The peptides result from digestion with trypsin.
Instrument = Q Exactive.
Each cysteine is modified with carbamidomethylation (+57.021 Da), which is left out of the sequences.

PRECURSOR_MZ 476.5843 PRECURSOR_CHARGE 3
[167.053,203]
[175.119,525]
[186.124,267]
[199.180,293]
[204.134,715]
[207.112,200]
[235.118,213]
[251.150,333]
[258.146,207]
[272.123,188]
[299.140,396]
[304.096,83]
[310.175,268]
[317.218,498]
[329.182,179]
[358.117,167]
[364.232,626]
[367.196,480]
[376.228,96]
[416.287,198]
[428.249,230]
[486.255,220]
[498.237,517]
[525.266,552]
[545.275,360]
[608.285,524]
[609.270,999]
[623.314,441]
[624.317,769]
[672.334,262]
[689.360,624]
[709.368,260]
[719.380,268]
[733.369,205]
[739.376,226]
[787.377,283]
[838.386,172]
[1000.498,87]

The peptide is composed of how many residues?
The peptide is 12 residues long.

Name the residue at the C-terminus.
Lysine (K).

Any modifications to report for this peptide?
No, none.

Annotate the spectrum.
258.146: b2
310.175: y2
329.182: b3
367.196: y3
428.249: b4
498.237: y4
525.266: b5-NH3
609.270: y5-NH3
672.334: b6-NH3
689.360: b6
739.376: y6
1000.498: y8

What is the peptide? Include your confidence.
KEAVNFIQMGYK
Match probability: 0.99

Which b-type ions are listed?
b2, b3, b4 and b6.

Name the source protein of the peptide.
LOW QUALITY PROTEIN: complement C3 (LOC106586139, A0A1S3PMF1), residues 1029 to 1040.

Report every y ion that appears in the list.
y2, y3, y4, y6 and y8.